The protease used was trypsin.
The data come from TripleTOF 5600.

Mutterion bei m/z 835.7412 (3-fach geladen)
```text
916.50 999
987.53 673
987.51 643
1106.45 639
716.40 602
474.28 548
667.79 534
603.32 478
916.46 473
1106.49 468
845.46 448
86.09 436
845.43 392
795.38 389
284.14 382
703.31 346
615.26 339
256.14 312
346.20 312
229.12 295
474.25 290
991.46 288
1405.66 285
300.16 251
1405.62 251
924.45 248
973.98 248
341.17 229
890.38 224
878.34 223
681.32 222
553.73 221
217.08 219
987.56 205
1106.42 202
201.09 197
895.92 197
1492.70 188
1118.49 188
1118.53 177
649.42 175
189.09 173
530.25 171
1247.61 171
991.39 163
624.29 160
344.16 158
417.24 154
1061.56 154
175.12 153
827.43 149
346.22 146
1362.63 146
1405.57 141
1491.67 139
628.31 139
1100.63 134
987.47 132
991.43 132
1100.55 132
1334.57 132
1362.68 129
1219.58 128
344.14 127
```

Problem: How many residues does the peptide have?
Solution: 25 residues in total.

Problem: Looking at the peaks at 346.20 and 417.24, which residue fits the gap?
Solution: Spacing 71.04 -> alanine (A), residue mass 71.04.

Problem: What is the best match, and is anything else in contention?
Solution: SEDSTKDDIDLDALAAEIEGAGAAK (prob. 99%)

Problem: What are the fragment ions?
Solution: L/I immonium 86.09 | a2 189.09 | internal-AE 201.09 | b2 217.08 | y6-NH3 2+ 229.12 | internal-LDA 300.16 | y4 346.20 | y5 417.24 | b10 2+ 553.73 | y7 603.32 | b12 2+ 667.79 | b13 2+ 703.31 | y8 716.40 | b15 2+ 795.38 | y9-H2O 827.43 | y9 845.43 | b8 878.34 | y10 916.46 | y11 987.51 | b9 991.43 | b10 1106.45 | b12 1334.57 | b13 1405.62

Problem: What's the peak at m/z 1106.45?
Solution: m/z 1106.45: b10, the first 10 residues (SEDSTKDDID), charge 1+.

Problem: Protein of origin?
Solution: Eukaryotic translation initiation factor 5B (EIF5B, O60841), residues 9 to 33.

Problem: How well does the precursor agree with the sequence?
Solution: Using the theoretical m/z of 835.7328, one obtains an error of +10.0 ppm.